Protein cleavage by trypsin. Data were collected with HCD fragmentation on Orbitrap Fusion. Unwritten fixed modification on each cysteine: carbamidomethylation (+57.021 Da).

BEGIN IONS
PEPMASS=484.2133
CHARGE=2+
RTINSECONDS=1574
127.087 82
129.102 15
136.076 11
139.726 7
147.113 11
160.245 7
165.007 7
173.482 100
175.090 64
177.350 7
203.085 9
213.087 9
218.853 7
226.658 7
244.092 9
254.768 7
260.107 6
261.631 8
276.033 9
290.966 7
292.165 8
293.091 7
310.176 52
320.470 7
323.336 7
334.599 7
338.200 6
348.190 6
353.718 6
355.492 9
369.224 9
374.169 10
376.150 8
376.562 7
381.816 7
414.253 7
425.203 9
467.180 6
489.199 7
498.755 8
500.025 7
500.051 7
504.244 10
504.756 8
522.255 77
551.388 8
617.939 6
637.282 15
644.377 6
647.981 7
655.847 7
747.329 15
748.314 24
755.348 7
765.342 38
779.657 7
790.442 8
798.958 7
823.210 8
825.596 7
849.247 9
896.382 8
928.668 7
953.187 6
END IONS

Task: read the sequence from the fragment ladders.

Charge 2+ and m/z 484.2133 put the neutral mass of the precursor at 966.412 Da.

y series read C-terminus first; origin at water plus a proton (19.018):
y1 147.113: +128.095 = K
y2 310.176: +163.063 = Y
y3 425.203: +115.027 = D
y4 522.255: +97.052 = P
y5 637.282: +115.027 = D
y6 765.342: +128.060 = Q
y7 896.382: +131.040 = M
The last y ion falls 71.04 short of MH+, which corresponds to A

Sequence matched: AMQDPDYK (theoretical mass 966.412 Da).

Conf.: confident
Identified fragments: 147.113 y1+ | 310.176 y2+ | 425.203 y3+ | 522.255 y4+ | 261.631 y4++ | 637.282 y5+ | 765.342 y6+ | 896.382 y7+ | 203.085 b2+ | 129.102 y1-H2O+ | 292.165 y2-H2O+ | 504.244 y4-H2O+ | 747.329 y6-H2O+ | 748.314 y6-NH3+ | 374.169 y6-H2O++ | 175.090 a2+ | 213.087 DP internal | 244.092 QD internal | 260.107 MQ internal | 376.150 PDY internal | 136.076 imm. Y